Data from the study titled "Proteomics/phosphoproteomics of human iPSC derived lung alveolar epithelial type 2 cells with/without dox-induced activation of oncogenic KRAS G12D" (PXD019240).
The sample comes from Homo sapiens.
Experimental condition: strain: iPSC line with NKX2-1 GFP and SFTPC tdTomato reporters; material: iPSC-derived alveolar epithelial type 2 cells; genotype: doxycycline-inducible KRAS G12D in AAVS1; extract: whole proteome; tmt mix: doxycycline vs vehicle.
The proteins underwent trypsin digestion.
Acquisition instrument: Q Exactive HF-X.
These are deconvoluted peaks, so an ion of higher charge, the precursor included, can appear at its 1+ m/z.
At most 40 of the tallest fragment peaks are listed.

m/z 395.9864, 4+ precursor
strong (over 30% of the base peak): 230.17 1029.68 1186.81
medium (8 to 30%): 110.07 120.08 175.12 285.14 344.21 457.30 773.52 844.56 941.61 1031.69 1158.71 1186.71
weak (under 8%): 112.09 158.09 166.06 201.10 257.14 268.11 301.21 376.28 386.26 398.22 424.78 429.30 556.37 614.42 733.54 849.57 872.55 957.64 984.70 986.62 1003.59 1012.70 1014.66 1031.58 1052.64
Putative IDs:
* FHINQPALK(tmt)QR: 0.99
Elemental formula: C69[13C]4H118N21[15N]O17 | Precursor mass error: +1.0 ppm | Protein's organism: Homo sapiens
Ions assigned: immonium H (110.07); immonium R-NH3 (112.09); immonium F (120.08); y1-NH3 (158.09); y1 (175.12); intact tag (230.17); a2 (257.14); b2 (285.14); b3 (398.22); y4 (773.52); y5 (844.56); y6 (941.61); y7-NH3 (1052.64)